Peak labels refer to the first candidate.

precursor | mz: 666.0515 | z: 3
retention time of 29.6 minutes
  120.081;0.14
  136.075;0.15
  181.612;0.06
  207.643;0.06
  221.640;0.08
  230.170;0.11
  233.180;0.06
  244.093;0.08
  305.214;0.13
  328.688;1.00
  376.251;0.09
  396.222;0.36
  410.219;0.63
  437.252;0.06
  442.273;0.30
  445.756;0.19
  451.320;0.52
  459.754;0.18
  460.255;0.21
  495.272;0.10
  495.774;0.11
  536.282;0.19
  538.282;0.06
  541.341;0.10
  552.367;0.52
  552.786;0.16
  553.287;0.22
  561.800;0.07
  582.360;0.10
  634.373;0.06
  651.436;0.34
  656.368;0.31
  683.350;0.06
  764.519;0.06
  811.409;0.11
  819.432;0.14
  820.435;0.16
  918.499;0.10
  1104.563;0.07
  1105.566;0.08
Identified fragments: y1 = 451.320; y2 = 552.367; y3 = 651.436; y4 = 764.519; b1 = 442.273; b1^2+ = 221.640; b2 = 541.341; b3 = 656.368; b3^2+ = 328.688; b4 = 819.432; b4^2+ = 410.219; b5 = 918.499; b5^2+ = 459.754; b6^2+ = 495.272; b7 = 1104.563; b7^2+ = 552.786; int. DQ = 244.093; Y immonium = 136.075; cleaved tag = 305.214; b6^2+ isotope = 495.774; b7^2+ isotope = 553.287; b7 isotope = 1105.566
Putative IDs: {"(tmtpro)-HVDYVADQIVTK(tmtpro)": "99%"}
Elemental formula: C78[13C]14H148N18[15N]4O26 | Theoretical neutral mass: 1995.1286 Da | Precursor error: +2.0 ppm | Matched intensity: 71% | Bonds covered: 11 of 11 | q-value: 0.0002 | Protein match: DNA topoisomerase 2-alpha (TOP2A, P11388) | Taxon: Homo sapiens | Observed mass: 1995.133 Da | Residues the ladder does not order: none

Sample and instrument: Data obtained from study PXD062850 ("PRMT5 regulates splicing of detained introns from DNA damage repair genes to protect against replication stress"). Species sampled: Homo sapiens. Sample conditions: material: Merkel cell carcinoma cells. The enzyme used for digestion was trypsin. Spectra from Orbitrap Eclipse, fragmentation method HCD.